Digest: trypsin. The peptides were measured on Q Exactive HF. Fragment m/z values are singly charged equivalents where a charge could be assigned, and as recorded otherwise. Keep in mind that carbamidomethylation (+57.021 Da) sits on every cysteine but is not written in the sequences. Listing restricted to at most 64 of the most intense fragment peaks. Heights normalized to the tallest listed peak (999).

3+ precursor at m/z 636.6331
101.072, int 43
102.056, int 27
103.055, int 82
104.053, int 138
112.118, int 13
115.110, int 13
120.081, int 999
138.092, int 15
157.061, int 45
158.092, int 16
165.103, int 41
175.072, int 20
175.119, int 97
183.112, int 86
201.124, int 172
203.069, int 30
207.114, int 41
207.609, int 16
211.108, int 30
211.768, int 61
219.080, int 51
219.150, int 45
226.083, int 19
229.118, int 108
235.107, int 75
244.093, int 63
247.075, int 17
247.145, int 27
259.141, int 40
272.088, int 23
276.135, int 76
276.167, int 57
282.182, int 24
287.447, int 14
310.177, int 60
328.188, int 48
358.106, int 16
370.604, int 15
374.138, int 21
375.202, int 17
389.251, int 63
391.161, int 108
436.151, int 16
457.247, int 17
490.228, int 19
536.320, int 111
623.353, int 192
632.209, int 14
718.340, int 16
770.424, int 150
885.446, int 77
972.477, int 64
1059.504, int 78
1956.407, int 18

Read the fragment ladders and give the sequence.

The 3+ precursor at m/z 636.6331 corresponds to a neutral mass of 1906.877 Da.

y ladder as read from the C-terminus, with water plus a proton (19.018) as the base:
y1 175.119: +156.101 = R
y2 276.167: +101.048 = T
y3 389.251: +113.084 = L/I
y4 536.320: +147.069 = F
y5 623.353: +87.033 = S
y6 770.424: +147.071 = F
y7 885.446: +115.022 = D
y8 972.477: +87.031 = S
y9 1059.504: +87.027 = S
Last y ion to whole peptide (MH+): 848.38 = a gap (residues unknown)

Stepping through the b ions from the N-terminus, beginning from a proton (1.007):
b2 229.118: +228.111 = a mass that would fit D + L/I, or E + V, or M + P
b3 328.188: +99.070 = V
b 718.340: +390.152 = a gap (residues unknown)

Joining the ladders at b 718.340 and y 1059.504: 131.05 = M

So far the sequence reads (228.111 Da)V(390.152 Da)MSSDFSFLTR, with masses in place of the unread parts. Mass does not tell L from I, so L stands for either.

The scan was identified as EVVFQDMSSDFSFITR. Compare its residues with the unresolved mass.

228.111 Da is EV, whose residues add up to 228.111.
390.152 Da is FQD, whose residues add up to 390.154.
Total: 1906.877 Da calculated, 1906.877 Da from the precursor.

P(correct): 0.99
Annotated peaks: 175.119 y1; 276.167 y2; 389.251 y3; 536.320 y4; 623.353 y5; 770.424 y6; 885.446 y7; 972.477 y8; 1059.504 y9; 229.118 b2; 328.188 b3; 718.340 b6; 158.092 y1-NH3; 259.141 y2-NH3; 211.108 b2-H2O; 310.177 b3-H2O; 457.247 b4-H2O; 102.056 a1; 201.124 a2; 157.061 internal SS-H2O; 175.072 internal SS; 207.114 internal FS-CO; 219.080 internal MS; 219.150 internal VF-CO; 235.107 internal FS; 244.093 internal QD; 247.075 internal DM; 247.145 internal VF; 276.135 internal FQ; 375.202 internal VFQ; 391.161 internal FQD; 490.228 internal VFQD; 101.072 imm. Q; 104.053 imm. M; 120.081 imm. F